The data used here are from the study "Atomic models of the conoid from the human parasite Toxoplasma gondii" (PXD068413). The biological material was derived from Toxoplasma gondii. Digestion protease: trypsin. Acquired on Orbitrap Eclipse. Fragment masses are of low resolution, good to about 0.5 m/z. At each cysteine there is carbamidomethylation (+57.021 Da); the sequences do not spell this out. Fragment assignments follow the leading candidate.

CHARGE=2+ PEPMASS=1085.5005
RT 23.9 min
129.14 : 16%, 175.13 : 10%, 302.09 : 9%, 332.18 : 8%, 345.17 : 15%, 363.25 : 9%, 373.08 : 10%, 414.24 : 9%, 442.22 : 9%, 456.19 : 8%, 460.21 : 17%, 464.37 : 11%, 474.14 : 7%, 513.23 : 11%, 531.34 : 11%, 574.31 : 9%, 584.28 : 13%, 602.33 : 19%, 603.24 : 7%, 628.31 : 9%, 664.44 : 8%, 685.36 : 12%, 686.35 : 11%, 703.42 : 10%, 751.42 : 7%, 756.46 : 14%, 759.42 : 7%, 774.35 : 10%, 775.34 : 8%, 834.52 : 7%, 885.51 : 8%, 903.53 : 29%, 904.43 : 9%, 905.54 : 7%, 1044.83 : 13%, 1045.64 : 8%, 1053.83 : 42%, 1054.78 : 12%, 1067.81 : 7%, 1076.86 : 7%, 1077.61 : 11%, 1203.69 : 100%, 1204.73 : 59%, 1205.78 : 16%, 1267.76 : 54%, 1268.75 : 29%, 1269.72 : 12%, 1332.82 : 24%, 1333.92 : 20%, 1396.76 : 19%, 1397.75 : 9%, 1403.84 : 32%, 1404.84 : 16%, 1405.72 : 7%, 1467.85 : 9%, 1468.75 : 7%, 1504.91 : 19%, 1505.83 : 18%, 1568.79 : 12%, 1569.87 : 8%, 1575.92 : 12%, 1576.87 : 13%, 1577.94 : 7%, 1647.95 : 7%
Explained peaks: 175.13 (y1+), 345.17 (b3+), 363.25 (y3+), 442.22 (b4-H2O+), 460.21 (b4+), 464.37 (y4+), 513.23 (b5-H2O+), 531.34 (b5+), 574.31 (a6+), 584.28 (b6-H2O+), 602.33 (b6+), 603.24 (b6+ isotope), 664.44 (y6+), 685.36 (b7-H2O+), 703.42 (b7+), 751.42 (y7+), 756.46 (b8-H2O+), 774.35 (b8+), 885.51 (b9-H2O+), 903.53 (b9+), 904.43 (b9+ isotope), 1076.86 (precursor-H2O++), 1267.76 (y12+), 1268.75 (y12+ isotope), 1396.76 (y13+), 1397.75 (y13+ isotope), 1467.85 (y14+), 1468.75 (y14+ isotope), 1568.79 (y15+), 1569.87 (y15+ isotope)
Top hit: KTDDAATAEPSNAM[Oxidation]SSLTSTR
Reliability: almost certain
PTMs: oxidation on M14
Explained intensity: 41%
Bond coverage: 12 of 20
Taxon: Toxoplasma gondii